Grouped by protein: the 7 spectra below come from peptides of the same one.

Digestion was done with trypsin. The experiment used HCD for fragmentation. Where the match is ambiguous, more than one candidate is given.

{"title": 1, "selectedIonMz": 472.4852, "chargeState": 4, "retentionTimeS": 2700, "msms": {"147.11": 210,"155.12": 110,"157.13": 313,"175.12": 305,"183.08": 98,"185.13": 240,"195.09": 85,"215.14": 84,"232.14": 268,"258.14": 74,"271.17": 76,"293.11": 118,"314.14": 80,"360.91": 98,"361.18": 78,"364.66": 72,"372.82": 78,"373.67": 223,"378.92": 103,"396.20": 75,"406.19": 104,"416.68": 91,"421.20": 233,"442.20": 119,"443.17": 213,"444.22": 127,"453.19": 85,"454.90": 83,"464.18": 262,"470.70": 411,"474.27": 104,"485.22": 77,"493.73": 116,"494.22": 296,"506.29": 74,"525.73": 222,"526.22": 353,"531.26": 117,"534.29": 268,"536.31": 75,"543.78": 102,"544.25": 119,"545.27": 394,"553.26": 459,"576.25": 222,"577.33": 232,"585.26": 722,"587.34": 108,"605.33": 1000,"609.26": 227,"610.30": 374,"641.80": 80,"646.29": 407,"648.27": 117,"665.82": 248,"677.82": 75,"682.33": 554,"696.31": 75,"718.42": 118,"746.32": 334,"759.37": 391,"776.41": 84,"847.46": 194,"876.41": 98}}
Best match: KYELAITQGHHTM(ox)EGR
Estimated probability: 99%
What each peak is:
mz,ion
605.33,b5
585.26,y10++
682.33,y6-CH4SO
553.26,y10-CH4SO++
470.70,y8++
545.27,y5-CH4SO
526.22,y9-NH3++
746.32,y6
157.13,LA-CO internal
175.12,y1
534.29,b4
232.14,y2
185.13,LA internal
577.33,a5
609.26,y5
373.67,y6++
525.73,y9-H2O++
576.25,y10-H2O++
444.22,y4-CH4SO
442.20,y7++
718.42,b6
293.11,YE internal
474.27,b8++
406.19,YEL internal
195.09,GH internal
215.14,IT internal
641.80,y11++
314.14,y8+++
361.18,y3
506.29,a4
364.66,y6-H2O++

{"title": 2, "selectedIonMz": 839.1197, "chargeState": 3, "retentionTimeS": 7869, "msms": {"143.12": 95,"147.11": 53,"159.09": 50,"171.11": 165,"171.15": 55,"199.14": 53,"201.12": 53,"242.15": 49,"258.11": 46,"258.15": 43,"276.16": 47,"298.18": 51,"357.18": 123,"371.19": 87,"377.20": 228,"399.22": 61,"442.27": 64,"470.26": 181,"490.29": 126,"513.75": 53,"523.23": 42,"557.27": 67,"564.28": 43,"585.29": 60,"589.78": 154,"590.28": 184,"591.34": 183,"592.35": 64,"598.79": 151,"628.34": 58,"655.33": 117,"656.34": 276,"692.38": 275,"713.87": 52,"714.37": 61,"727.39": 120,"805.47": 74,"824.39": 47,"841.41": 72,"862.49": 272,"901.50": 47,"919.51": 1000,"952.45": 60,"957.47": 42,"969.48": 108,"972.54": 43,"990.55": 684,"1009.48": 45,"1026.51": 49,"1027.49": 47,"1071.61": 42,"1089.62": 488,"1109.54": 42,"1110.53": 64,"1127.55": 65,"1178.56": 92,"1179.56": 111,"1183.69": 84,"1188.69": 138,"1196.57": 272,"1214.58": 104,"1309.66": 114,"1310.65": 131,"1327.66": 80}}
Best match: VAADLWANQGTSLVVAGGITTLTEK
Estimated probability: 99%
What each peak is:
mz,ion
919.51,y9
990.55,y10
1089.62,y11
656.34,b6
692.38,y6
862.49,y8
1196.57,b12-H2O
377.20,y3
591.34,y5
470.26,b5
171.11,b2
1188.69,y12
490.29,y4
357.18,b4
727.39,b7
1309.66,b13-H2O
969.48,b9
1214.58,b12
143.12,a2
371.19,AADL internal
1327.66,b13
805.47,y7
841.41,b8
1127.55,b11
1110.53,b11-NH3
442.27,a5
952.45,b9-NH3
628.34,a6
171.15,VV-CO internal
201.12,SL internal
199.14,VV internal
147.11,y1
159.09,W immonium
1026.51,b10
242.15,b3
824.39,b8-NH3
276.16,y2
901.50,y9-H2O
258.11,AAD internal
1009.48,b10-NH3
972.54,y10-H2O
258.15,y2-H2O
1109.54,b11-H2O
1071.61,y11-H2O

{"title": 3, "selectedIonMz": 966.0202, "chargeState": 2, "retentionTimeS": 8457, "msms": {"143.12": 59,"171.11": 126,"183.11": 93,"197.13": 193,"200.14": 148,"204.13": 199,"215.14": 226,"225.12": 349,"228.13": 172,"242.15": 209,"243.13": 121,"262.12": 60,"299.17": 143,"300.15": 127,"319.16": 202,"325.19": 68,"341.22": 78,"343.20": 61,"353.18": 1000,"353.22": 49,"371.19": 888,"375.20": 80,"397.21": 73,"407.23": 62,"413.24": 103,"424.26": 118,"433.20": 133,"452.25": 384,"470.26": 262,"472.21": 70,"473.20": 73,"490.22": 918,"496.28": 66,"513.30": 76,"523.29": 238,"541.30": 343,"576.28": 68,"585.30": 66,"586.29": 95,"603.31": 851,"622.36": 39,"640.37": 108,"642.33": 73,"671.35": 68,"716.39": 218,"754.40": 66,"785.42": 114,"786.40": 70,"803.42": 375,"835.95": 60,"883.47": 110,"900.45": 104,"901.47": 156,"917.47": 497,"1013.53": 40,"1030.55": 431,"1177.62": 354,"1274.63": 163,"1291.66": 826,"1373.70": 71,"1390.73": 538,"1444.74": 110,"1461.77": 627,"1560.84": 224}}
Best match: ELQVAVNFLNSILGNDGK
Estimated probability: 99%
What each peak is:
mz,ion
353.18,b3-H2O
490.22,y5
371.19,b3
603.31,y6
1291.66,y12
1461.77,y14
1390.73,y13
917.47,y9
1030.55,y10
452.25,b4-H2O
803.42,y8
1177.62,y11
225.12,b2-H2O
541.30,b5
470.26,b4
523.29,b5-H2O
215.14,a2
1560.84,y15
716.39,y7
242.15,LQ internal
319.16,y3
204.13,y2
228.13,QV internal
1274.63,y12-NH3
200.14,QV-CO internal
299.17,QVA internal
433.20,y4
171.11,VA internal
243.13,b2
785.42,y8-H2O
1444.74,y14-NH3
883.47,b8-H2O
640.37,b6
900.45,y9-NH3
586.29,y6-NH3
375.20,NFL internal
341.22,LQV internal
513.30,a5
473.20,y5-NH3
1373.70,y13-NH3
786.40,y8-NH3
472.21,y5-H2O
585.30,y6-H2O
754.40,b7
343.20,a3
262.12,NF internal
835.95,y16-H2O++
143.12,VA-CO internal
1013.53,y10-NH3
622.36,b6-H2O

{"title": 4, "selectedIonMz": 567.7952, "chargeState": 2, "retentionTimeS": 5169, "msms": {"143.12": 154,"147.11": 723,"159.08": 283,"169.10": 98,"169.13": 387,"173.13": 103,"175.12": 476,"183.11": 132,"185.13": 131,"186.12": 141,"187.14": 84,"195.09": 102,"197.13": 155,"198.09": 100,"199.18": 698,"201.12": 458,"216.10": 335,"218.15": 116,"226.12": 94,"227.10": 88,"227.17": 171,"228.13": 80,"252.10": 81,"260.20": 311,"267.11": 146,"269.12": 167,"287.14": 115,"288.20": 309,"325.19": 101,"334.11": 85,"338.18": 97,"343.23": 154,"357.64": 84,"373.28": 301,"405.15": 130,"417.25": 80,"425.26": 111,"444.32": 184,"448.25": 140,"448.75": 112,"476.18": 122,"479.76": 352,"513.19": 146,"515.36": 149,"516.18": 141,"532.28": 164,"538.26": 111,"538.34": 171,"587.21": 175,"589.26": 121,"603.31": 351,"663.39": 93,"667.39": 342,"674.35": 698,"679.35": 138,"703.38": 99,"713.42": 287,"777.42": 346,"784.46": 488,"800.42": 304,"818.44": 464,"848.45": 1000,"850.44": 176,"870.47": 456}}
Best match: ASQADM(ox)AALIK
Estimated probability: 99%
What each peak is:
mz,ion
848.45,y8
147.11,y1
784.46,y8-CH4SO
479.76,y9-H2O++
777.42,y7
260.20,y2
373.28,y3
713.42,y7-CH4SO
159.08,b2
444.32,y4
269.12,b3-H2O
532.28,y10++
515.36,y5
405.15,ADM(ox)A internal
287.14,b3
334.11,ADM(ox) internal

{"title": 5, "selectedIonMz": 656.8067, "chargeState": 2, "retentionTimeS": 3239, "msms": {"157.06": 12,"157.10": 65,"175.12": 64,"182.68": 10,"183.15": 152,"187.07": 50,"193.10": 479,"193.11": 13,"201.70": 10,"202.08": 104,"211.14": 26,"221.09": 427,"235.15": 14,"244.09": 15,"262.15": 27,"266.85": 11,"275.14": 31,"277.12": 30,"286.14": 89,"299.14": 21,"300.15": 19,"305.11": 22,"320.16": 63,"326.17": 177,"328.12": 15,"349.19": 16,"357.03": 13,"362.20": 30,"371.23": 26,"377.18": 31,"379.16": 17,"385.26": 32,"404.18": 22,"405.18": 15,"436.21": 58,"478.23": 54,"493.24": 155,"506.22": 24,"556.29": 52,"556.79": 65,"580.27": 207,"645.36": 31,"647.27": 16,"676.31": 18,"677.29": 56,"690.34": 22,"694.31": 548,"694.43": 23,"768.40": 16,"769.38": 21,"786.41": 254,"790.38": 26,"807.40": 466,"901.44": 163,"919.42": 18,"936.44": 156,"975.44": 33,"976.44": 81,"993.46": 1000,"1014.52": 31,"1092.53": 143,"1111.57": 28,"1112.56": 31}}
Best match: GYVGEINSGSSSR
Estimated probability: 90%
What each peak is:
mz,ion
993.46,y10
694.31,y7
193.10,a2
807.40,y8
221.09,b2
580.27,y6
936.44,y9
493.24,y5
1092.53,y11
286.14,VGE internal
976.44,y10-NH3
157.10,VG internal
175.12,y1
320.16,b3
436.21,y4
677.29,y7-NH3
187.07,GE internal
377.18,b4
262.15,y2
790.38,y8-NH3
506.22,b5
300.15,GEI internal
676.31,y7-H2O
349.19,y3
Probable co-eluting peptide: SNPIDPNNVNTK, 2+, precursor 656.83. Ions: b2 202.08, b3 299.14, y3 362.20, y7 786.41, y8 901.44, y9 1014.52, y10 1111.57

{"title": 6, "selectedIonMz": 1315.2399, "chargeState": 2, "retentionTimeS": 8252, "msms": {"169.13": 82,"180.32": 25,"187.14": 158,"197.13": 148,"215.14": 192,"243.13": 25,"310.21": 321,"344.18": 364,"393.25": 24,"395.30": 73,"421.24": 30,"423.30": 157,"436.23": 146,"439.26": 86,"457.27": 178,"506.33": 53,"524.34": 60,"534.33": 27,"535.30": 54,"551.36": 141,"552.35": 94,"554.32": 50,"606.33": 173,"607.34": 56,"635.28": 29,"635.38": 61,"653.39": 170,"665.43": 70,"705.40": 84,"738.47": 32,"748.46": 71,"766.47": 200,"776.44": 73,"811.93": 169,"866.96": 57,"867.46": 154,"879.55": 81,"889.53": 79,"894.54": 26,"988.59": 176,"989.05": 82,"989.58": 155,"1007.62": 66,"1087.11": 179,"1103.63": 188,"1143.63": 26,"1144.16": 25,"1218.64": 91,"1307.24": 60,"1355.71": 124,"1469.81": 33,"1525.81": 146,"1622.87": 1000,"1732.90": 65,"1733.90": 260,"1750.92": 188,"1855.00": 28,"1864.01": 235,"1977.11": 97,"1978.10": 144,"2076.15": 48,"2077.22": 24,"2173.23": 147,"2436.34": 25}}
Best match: TLELPVLIQPGLHDDVLAVAVGFGR
Estimated probability: 99%
What each peak is:
mz,ion
1622.87,y16
344.18,b3
310.21,LPV internal
1733.90,y17-NH3
1864.01,y18
766.47,b7
215.14,b2
1103.63,y11
1750.92,y17
1087.11,y21++
457.27,b4
988.59,y10
606.33,y6
653.39,b6
811.93,y16++
187.14,a2
423.30,LPVL internal
867.46,y17-NH3++
197.13,b2-H2O
2173.23,y21
436.23,y4
1525.81,y15
1978.10,y19 iso1
551.36,PVLIQ internal
1355.71,y13
1977.11,y19
1218.64,y12
439.26,b4-H2O
705.40,y7
989.05,y19++
879.55,b8
889.53,y9
776.44,y8
748.46,b7-H2O
1007.62,b9
1732.90,y17-H2O
635.38,b6-H2O
866.96,y17-H2O++
535.30,y5
554.32,b5
2076.15,y20
738.47,a7
635.28,PGLHDD internal
243.13,LE internal

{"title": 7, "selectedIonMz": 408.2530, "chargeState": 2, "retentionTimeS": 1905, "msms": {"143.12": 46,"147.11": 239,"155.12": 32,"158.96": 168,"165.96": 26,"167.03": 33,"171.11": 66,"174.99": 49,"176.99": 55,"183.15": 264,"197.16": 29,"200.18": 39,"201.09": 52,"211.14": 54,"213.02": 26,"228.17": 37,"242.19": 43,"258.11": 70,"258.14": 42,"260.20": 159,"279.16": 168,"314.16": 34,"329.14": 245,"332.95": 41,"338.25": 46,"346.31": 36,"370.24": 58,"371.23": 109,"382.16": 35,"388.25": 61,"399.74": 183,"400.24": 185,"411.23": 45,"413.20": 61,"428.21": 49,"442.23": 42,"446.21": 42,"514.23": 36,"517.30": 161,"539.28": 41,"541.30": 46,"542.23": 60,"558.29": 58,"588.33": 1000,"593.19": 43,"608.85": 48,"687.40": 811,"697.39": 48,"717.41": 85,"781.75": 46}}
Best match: KVAEQLK
Estimated probability: 99%
What each peak is:
mz,ion
588.33,y5
687.40,y6
329.14,AEQ internal
147.11,y1
400.24,parent-NH3++ iso1
399.74,parent-NH3++
517.30,y4
260.20,y2
371.23,y3-NH3
258.11,EQ internal
171.11,VA internal
388.25,y3
370.24,y3-H2O
211.14,b2-NH3
201.09,AE internal
428.21,VAEQ internal
143.12,VA-CO internal
411.23,b4-NH3
242.19,y2-H2O
442.23,AEQL internal
539.28,b5-NH3
200.18,a2
228.17,b2

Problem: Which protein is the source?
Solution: Molybdopterin oxidoreductase (B9G79_10835, A0A1Z3N9A3, Bdellovibrio bacteriovorus).

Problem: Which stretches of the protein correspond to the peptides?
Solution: KVAEQLK (191-197), VAADLWANQGTSLVVAGGITTLTEK (372-396), ELQVAVNFLNSILGNDGK (399-416), ASQADMAALIK (429-439), GYVGEINSGSSSR (586-598), TLELPVLIQPGLHDDVLAVAVGFGR (680-704), KYELAITQGHHTMEGR (744-759).

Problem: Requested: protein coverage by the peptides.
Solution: Coverage by residue: 115 of 1045 (11%).